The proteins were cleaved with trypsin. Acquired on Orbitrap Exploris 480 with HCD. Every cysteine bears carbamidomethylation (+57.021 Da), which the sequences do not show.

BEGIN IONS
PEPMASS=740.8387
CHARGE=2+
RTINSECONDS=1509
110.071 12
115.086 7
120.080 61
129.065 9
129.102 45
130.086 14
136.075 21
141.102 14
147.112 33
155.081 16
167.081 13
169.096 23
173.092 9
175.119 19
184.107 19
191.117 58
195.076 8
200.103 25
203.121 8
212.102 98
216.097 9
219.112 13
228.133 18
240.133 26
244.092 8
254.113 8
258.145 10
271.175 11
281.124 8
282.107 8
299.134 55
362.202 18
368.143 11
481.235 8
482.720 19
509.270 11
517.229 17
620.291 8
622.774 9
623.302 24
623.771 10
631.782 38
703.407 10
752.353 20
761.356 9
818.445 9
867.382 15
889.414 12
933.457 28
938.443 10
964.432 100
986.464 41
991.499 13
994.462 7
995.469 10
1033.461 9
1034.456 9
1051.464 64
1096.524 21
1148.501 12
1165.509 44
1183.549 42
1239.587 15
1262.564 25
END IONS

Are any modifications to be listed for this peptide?
No modifications to list.

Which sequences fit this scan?
AFPNSPDENFSQK, 0.99

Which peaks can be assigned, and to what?
y8 964.432; internal PN 212.102; y9 1051.464; immonium F 120.080; a2 191.117; internal PNS 299.134; y1-H2O 129.102; y10 1165.509; y11++ 631.782; y1 147.112; y11 1262.564; y6 752.353; internal PN-CO 184.107; y8++ 482.720; y3 362.202; y9-H2O++ 517.229; y7 867.382; y1-NH3 130.086; b2 219.112; y4 509.270; y2-NH3 258.145; y9-H2O M+1 1034.456; internal SQ 216.097; y9-H2O 1033.461; y11-H2O++ 622.774; internal EN 244.092; internal PNS-H2O 281.124

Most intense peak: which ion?
It is y8 at m/z 964.432: the last 8 residues (PDENFSQK), charge 1+.

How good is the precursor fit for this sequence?
The m/z calculates to 740.8388, so the error is -0.1 ppm.

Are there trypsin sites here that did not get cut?
Zero.

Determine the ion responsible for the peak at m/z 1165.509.
Peak at m/z 1165.509, assigned y10: the last 10 residues (NSPDENFSQK), charge 1+.